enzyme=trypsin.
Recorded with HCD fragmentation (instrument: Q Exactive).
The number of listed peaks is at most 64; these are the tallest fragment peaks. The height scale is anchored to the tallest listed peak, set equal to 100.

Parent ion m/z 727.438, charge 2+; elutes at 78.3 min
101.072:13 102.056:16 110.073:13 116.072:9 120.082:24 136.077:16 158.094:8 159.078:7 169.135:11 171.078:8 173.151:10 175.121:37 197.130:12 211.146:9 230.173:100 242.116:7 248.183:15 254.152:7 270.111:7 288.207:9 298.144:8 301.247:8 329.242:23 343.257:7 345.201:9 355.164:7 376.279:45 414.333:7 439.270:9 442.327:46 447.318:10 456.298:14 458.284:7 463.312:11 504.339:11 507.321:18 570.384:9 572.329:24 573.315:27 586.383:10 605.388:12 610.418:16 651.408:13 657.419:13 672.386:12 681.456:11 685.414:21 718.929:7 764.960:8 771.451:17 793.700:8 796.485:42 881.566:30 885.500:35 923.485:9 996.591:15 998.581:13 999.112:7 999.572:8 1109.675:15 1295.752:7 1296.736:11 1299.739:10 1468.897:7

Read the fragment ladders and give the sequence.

At charge 2+, a precursor m/z of 727.438 gives a neutral mass of 1452.861 Da.

We read the y series from the C-terminus, starting from water plus a proton (19.018):
y1 175.121: +156.103 = R
y ion 456.298: +281.177 = an unresolved gap
y ion 881.566: +425.268 = an unresolved gap
y ion 996.591: +115.025 = D
y ion 1109.675: +113.084 = L/I
Gap between the last y ion and the whole peptide (MH+): 344.19 = D with the terminal +229.16

Start at 1.007 (a proton) and follow the b series from the N-terminus:
b1 345.201: +344.194 = D with the terminal +229.16
b2 458.284: +113.083 = L/I
b3 573.315: +115.031 = D
b4 672.386: +99.071 = V
b5 771.451: +99.065 = V
b6 885.500: +114.049 = N
b7 998.581: +113.081 = L/I

Combined: [+229.1629]-DLDVVNL(281.177 Da)R. These steps give only the mass of each gap. I and L are not distinguished.

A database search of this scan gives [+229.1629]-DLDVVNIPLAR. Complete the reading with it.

PLA accounts for the 281.177 gap (calc. 281.174).
Calculated mass 1452.850 Da; observed 1452.861 Da.

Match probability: 99%
Annotated peaks: y1+ 175.12, y4+ 456.30, y8+ 881.57, y9+ 996.59, y10+ 1109.68, b1+ 345.20, b2+ 458.28, b3+ 573.32, b4+ 672.39, b5+ 771.45, b6+ 885.50, b7+ 998.58, y1-NH3+ 158.09, y4-NH3+ 439.27, parent-NH3++ 718.93, whole tag 230.17